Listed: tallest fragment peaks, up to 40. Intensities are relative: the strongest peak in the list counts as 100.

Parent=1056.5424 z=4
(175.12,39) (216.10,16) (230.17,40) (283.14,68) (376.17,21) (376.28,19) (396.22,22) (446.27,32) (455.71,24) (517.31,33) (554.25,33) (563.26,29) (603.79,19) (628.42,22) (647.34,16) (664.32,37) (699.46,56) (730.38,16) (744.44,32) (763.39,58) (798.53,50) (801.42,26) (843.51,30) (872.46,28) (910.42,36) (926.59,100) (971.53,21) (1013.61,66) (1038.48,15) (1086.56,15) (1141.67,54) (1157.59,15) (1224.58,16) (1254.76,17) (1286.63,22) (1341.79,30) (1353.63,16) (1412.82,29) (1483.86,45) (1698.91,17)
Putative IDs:
- (+229.16)-SM(+15.99)AEVM(+15.99)QSVETTAQNTSQEAQQVAASLQGLVNIAGTLR (confidence 90%)
Mods: a TMT 6/10/11-plex tag on the N-terminus, oxidation on M2 and oxidation on M6
Elemental formula: C171[13C]4H297N50[15N]O65S2
Cleavages seen: 17 of 37
Species: Synechococcus elongatus
Ions assigned: 175.12 is y1, 216.10 is QS internal, 230.17 is whole tag, 446.27 is y4, 517.31 is y5, 664.32 is b4, 744.44 is y7, 763.39 is b5, 843.51 is y8, 910.42 is b6, 1013.61 is y10, 1038.48 is b7, 1141.67 is y11, 1224.58 is b9, 1254.76 is y12, 1341.79 is y13, 1353.63 is b10, 1412.82 is y14, 1483.86 is y15

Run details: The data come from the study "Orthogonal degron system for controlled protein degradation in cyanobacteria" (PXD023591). The analysed material came from Synechococcus elongatus PCC 7942 = FACHB-805. Sample conditions: strain: PCC 7942; method: TMT labelling, nanoLC-MS/MS Q Exactive HF-X, HCD DDA; mixed conditions: uninduced, 2 h induced, 4 h induced degron system (3 replicates each). Protein cleavage by trypsin.